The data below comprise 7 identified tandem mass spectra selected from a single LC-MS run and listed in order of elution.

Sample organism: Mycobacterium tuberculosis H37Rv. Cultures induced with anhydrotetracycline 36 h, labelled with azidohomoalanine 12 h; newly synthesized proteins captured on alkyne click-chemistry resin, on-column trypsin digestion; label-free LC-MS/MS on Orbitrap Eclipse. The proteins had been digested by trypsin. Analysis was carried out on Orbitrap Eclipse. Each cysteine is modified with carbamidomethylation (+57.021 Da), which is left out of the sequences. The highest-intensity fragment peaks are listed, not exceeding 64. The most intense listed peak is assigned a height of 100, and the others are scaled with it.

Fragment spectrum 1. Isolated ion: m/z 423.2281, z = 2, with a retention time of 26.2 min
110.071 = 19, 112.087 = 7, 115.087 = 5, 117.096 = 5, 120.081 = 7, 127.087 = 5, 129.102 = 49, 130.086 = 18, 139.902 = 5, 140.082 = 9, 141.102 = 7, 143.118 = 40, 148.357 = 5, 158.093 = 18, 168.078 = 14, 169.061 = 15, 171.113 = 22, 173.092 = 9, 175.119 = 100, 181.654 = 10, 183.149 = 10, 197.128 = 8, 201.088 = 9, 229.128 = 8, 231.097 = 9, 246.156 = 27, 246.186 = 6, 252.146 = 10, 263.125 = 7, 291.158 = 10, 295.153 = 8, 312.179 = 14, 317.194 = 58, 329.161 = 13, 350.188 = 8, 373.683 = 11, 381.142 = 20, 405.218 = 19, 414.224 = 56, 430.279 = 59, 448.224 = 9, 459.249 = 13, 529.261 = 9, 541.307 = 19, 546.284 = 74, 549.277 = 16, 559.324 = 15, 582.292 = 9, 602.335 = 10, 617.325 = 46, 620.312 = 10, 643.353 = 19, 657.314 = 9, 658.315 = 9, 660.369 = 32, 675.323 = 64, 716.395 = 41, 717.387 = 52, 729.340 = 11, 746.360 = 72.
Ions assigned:
ion	m/z
immonium R-NH3	112.087
a2	158.093
b2-H2O	168.078
b2-NH3	169.061
y1	175.119
y2-NH3	229.128
internal TE	231.097
y2	246.156
y3	317.194
precursor-H2O++	414.224
y4	430.279
b5	529.261
y5-H2O	541.307
y5	559.324
b6-H2O	582.292
y6	660.369
y7	717.387
Best match: QGTELAAR 99%

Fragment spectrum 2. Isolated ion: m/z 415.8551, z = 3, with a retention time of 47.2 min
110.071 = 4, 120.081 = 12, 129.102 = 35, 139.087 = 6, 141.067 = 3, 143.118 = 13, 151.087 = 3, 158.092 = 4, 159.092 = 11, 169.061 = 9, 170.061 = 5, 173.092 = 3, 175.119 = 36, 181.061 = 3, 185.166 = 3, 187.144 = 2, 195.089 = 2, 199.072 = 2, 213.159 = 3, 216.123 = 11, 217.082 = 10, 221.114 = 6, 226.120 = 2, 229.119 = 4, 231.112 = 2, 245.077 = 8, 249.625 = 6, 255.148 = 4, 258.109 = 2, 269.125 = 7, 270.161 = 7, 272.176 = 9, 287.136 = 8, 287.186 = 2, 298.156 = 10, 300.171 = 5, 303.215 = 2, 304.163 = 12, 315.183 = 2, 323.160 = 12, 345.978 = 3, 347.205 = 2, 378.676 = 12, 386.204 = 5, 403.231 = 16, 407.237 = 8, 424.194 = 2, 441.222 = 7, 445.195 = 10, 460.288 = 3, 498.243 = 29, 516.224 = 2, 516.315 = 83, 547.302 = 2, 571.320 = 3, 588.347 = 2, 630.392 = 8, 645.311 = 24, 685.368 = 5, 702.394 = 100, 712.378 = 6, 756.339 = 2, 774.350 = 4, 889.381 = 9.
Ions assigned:
ion	m/z
immonium H	110.071
immonium F	120.081
y1-NH3	158.092
b2-H2O	169.061
y1	175.119
y3++	221.114
y4++	249.625
y2-NH3	287.136
y2	304.163
y5++	323.160
y6-H2O++	378.676
y3-NH3	424.194
y3	441.222
y7++	445.195
y4	498.243
y5	645.311
y6-H2O	756.339
y6	774.350
y7	889.381
Best match: EGGLDEFGHER 99%
Likely co-fragmented peptide: AEGLLTAR [z=2] - b3 258.109, y3 347.205, y4 460.288, y6 630.392

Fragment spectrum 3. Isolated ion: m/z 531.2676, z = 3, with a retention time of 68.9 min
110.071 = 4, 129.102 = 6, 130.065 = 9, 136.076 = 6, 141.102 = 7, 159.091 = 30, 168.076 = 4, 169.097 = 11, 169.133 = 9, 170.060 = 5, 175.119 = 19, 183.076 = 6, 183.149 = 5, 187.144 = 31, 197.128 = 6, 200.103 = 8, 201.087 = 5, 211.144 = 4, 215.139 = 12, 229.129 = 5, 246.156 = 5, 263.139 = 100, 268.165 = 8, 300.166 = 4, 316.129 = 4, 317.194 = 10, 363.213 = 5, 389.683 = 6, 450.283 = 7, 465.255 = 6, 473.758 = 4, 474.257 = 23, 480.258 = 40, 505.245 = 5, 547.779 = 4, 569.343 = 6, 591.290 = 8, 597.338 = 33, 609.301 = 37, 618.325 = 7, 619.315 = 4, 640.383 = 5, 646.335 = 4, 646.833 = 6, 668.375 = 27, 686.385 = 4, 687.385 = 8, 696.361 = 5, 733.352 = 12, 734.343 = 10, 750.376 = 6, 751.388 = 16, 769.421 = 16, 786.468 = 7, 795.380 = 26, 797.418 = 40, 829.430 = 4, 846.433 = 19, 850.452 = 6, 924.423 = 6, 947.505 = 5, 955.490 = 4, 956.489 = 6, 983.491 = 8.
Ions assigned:
ion	m/z
immonium Y	136.076
immonium W	159.091
y1	175.119
internal EA-H2O	183.076
internal LP-CO	183.149
internal EA	201.087
internal LP	211.144
y2-NH3	229.129
y2	246.156
y3-NH3	300.166
internal EW	316.129
y3	317.194
y6-NH3++	389.683
b4-H2O	450.283
y4	480.258
a5	569.343
y5-H2O	591.290
b5	597.338
y5	609.301
a6	640.383
b6	668.375
a7	769.421
y6	795.380
b7	797.418
y7	924.423
b8	983.491
Best match: RLPTEAEWEYAAR 99%

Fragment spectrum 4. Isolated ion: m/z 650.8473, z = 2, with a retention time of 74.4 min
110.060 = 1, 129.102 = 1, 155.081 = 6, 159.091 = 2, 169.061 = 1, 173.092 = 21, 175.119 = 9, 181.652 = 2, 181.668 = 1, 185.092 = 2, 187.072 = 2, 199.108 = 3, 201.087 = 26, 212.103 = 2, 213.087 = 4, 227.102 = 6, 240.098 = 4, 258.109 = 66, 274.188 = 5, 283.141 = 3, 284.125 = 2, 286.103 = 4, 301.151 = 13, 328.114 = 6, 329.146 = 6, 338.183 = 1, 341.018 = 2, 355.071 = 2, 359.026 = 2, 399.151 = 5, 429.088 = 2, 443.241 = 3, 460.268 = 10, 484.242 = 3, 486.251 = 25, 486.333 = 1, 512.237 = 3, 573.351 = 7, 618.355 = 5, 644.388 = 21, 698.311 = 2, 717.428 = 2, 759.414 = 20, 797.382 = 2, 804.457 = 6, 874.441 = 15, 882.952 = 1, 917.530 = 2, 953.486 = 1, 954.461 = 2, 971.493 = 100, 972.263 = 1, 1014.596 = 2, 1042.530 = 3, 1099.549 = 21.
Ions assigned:
ion	m/z
y1	175.119
y5	618.355
y6	717.428
y7	804.457
y8	917.530
y9	1014.596
Best match: GDNPLSVTTQLR 90%
Likely co-fragmented peptide: AEGAPDDALWVR [z=2] - b2 201.087, b3 258.109, y2 274.188, b4 329.146, y3 460.268, y4 573.351, y5 644.388, y6 759.414, y7 874.441, y8 971.493, y9 1042.530, y10 1099.549

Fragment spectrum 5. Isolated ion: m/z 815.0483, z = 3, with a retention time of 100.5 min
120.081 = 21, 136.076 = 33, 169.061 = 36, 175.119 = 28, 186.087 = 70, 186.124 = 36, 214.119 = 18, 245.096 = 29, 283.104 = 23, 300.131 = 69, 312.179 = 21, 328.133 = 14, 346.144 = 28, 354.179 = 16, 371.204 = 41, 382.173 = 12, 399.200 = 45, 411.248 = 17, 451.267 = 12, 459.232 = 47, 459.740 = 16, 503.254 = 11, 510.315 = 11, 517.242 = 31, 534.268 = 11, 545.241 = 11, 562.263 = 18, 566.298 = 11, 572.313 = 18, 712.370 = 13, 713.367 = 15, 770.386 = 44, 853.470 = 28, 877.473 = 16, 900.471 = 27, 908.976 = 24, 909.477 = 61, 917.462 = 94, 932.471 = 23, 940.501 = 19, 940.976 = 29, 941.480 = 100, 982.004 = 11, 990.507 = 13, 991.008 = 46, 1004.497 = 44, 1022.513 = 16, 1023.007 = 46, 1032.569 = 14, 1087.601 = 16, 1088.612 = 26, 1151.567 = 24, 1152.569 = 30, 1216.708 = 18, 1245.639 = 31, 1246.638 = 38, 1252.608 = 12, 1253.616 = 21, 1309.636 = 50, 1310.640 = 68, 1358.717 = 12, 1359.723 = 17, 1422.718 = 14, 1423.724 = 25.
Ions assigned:
ion	m/z
immonium F	120.081
immonium Y	136.076
y1	175.119
y3	451.267
y7++	459.232
y4	566.298
y5	713.367
y6	770.386
y7	917.462
Best match: VAYNADITYGTNNEFGFDYLR 90%
Likely co-fragmented peptide: GQNVYPM(ox)TLLGTFSPYM(ox)VVHR [z=3] - b2 186.087, b3 300.131, y2 312.179, b4 399.200, y3 411.248, y4 510.315, b5 562.263, y8 1004.497, y9 1151.567, y11 1309.636

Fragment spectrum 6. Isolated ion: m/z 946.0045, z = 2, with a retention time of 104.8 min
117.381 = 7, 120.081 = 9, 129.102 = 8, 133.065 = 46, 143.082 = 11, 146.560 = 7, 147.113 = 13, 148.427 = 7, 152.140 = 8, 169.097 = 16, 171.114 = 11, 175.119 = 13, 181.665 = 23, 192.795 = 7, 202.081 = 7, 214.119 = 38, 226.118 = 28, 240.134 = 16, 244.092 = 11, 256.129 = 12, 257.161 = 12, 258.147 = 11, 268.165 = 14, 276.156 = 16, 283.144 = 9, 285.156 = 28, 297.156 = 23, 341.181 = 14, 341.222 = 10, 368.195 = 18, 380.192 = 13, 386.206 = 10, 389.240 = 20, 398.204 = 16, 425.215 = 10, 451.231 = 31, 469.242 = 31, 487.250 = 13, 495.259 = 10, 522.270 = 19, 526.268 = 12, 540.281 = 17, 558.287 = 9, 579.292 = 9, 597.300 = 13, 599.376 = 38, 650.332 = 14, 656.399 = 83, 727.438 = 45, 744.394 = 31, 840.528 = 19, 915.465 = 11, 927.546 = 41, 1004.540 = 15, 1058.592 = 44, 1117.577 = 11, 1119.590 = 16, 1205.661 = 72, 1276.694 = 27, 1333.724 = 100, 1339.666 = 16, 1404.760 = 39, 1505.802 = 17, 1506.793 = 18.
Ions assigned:
ion	m/z
immonium F	120.081
y1-H2O	129.102
b2	143.082
y1	147.113
b3	214.119
internal AGP	226.118
a4	257.161
y2-H2O	258.147
internal GPI	268.165
y2	276.156
b4	285.156
b5-H2O	368.195
b5	386.206
y3	389.240
b6-H2O	469.242
b6	487.250
b7-H2O	540.281
b7	558.287
b8-H2O	597.300
y5	599.376
y6	656.399
y7	727.438
y15-H2O++	744.394
y8	840.528
y9	927.546
y10	1058.592
y11	1205.661
y12	1276.694
y13	1333.724
y14	1404.760
y15	1505.802
y15 13C	1506.793
Best match: AAAATTAGAFMSLAGPIIEK 99%

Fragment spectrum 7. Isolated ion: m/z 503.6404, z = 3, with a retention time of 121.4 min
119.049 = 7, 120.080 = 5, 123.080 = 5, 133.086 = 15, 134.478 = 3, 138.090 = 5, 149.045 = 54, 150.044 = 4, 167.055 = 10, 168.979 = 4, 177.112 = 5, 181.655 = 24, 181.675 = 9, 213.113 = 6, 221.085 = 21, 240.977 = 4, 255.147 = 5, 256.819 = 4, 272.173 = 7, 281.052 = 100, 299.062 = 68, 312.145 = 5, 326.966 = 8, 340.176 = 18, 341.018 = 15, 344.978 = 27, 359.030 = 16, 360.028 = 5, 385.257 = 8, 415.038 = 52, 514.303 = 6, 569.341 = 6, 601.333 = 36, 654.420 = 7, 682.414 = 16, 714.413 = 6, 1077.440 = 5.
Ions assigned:
ion	m/z
y2-NH3	255.147
y2	272.173
y3	385.257
y4	514.303
y5	601.333
a7	654.420
b7	682.414
y6	714.413
Best match: IPSTLLGLLSEIPR 90%